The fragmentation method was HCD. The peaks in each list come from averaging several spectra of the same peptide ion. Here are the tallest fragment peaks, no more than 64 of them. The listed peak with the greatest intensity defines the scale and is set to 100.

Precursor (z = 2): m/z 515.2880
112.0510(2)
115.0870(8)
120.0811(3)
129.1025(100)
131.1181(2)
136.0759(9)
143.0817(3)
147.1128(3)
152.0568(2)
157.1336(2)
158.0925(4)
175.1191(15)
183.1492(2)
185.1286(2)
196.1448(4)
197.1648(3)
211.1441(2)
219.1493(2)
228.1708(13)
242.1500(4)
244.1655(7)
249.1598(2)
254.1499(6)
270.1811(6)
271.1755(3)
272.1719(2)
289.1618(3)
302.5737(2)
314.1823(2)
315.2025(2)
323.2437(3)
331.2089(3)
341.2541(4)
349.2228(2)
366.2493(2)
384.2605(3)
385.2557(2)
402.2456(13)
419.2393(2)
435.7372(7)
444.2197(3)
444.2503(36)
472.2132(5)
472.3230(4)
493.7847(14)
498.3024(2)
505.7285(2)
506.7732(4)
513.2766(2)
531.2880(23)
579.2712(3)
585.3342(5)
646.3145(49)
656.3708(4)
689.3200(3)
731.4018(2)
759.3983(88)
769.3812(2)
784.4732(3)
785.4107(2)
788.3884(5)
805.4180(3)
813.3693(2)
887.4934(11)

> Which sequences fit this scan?
[+43.0058]-VKLDEAGVR (prob. 99%)

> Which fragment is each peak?
175.1191 [y1]; 331.2089 [y3]; 402.2456 [y4]; 531.2880 [y5]; 646.3145 [y6]; 759.3983 [y7]; 887.4934 [y8]; 444.2503 [y8^2]; 143.0817 [b1]; 271.1755 [b2]; 384.2605 [b3]; 158.0925 [y1-17]; 314.1823 [y3-17]; 513.2766 [y5-18]; 435.7372 [y8-17^2]; 254.1499 [b2-17]; 366.2493 [b3-18]; 115.0870 [a1]; 506.7732 [precursor-17^2]

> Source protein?
Succinate--CoA ligase [ADP-forming] subunit alpha (sucD, P0AGE9), residues 110 to 118.

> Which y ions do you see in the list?
y1, y3, y4, y5, y6, y7 and y8.

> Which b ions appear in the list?
b1, b2 and b3.

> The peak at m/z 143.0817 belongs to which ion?
You are looking at b1 at m/z 143.0817, which corresponds to the first residue (V), charge 1+.